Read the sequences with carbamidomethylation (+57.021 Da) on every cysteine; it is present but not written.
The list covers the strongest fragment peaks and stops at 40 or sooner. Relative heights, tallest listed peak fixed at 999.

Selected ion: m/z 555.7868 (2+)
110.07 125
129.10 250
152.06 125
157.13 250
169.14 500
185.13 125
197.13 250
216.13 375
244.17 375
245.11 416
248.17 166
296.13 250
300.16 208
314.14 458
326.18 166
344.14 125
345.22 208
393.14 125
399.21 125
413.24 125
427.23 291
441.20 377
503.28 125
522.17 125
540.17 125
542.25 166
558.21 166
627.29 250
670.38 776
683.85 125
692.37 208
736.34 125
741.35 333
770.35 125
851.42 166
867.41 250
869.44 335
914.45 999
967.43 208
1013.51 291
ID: PVEDPSELPK
Match confidence: 99%
Alternatives: none in contention
PTMs: none | Formula: C49H79N11O18 | Intensity explained: 48% | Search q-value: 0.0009 | Observed mass: 1109.559 Da
Fragment matches: 244.17 = y2 +PK, 670.38 = y6, 914.45 = y8 +ED, 1013.51 = y9 +V, 197.13 = b2 +PV, 326.18 = b3 +E, 441.20 = b4 +D, 867.41 = b8, 129.10 = y1-H2O, 169.14 = a2, 296.13 = internal-PSE-H2O, 314.14 = internal-PSE

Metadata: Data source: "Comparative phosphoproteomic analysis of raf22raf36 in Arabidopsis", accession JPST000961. This sample is of Arabidopsis thaliana origin. The proteins underwent trypsin digestion. The mass spectrometer used for acquisition was TripleTOF 5600.